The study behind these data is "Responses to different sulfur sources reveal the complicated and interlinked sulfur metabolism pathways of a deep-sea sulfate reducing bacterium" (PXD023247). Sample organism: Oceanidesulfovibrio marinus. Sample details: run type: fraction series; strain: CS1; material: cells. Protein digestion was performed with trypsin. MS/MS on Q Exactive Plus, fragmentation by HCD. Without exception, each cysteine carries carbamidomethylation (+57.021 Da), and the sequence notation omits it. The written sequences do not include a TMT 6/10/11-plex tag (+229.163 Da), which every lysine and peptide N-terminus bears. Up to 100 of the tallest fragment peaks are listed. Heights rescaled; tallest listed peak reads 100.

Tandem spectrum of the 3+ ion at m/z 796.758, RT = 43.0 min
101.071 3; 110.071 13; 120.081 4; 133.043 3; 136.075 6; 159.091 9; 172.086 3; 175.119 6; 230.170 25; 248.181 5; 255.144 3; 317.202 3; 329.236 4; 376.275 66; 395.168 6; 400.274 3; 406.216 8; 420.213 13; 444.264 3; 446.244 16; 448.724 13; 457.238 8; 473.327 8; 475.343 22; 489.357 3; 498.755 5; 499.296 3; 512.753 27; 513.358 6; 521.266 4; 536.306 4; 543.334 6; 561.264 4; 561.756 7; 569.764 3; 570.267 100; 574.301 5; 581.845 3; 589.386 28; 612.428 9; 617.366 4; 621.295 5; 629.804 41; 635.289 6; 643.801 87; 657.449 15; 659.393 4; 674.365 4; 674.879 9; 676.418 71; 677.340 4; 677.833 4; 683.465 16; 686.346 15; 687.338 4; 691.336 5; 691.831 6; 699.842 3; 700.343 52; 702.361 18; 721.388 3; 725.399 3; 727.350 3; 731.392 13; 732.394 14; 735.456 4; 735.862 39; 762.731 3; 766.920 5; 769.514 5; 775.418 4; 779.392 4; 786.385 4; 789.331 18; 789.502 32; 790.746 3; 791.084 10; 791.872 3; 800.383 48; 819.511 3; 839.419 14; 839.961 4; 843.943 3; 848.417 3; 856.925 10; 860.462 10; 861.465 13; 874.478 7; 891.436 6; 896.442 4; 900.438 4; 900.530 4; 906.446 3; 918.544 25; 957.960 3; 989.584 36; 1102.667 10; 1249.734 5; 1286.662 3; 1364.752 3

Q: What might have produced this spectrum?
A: TDQQHGQDFLAELSNVK
Match probability: 99%

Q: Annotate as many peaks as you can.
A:
101.071: imm(Q)
110.071: imm(H)
120.081: imm(F)
230.170: tag ion
376.275: y1+
420.213: b5++
446.244: b2+
448.724: b6++
475.343: y2+
512.753: b7++
561.264: b8-H2O++
561.756: b8-NH3++
570.267: b8++
574.301: b3+
589.386: y3+
635.289: b9-NH3++
643.801: b9++
659.393: y4-NH3+
674.365: y10-NH3++
676.418: y4+
691.336: b10-H2O++
691.831: b10-NH3++
700.343: b10++
702.361: b4+
727.350: b11-NH3++
735.862: b11++
775.418: y12++
789.502: y5+
790.746: parent-H2O+++
791.084: parent-NH3+++
791.872: b12-NH3++
800.383: b12++
839.419: b5+
848.417: b13-NH3++
856.925: b13++
891.436: b14-H2O++
896.442: b6+
900.438: b14++
900.530: y6-H2O+
918.544: y6+
989.584: y7+
1102.667: y8+
1249.734: y9+
1364.752: y10+

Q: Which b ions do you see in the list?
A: b2, b3, b4, b5, b6, b7, b8, b9, b10, b11, b12, b13 and b14.

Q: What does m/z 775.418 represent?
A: The identity of the m/z 775.418 peak is y12++: the last 12 residues (GQDFLAELSNVK), charge 2+.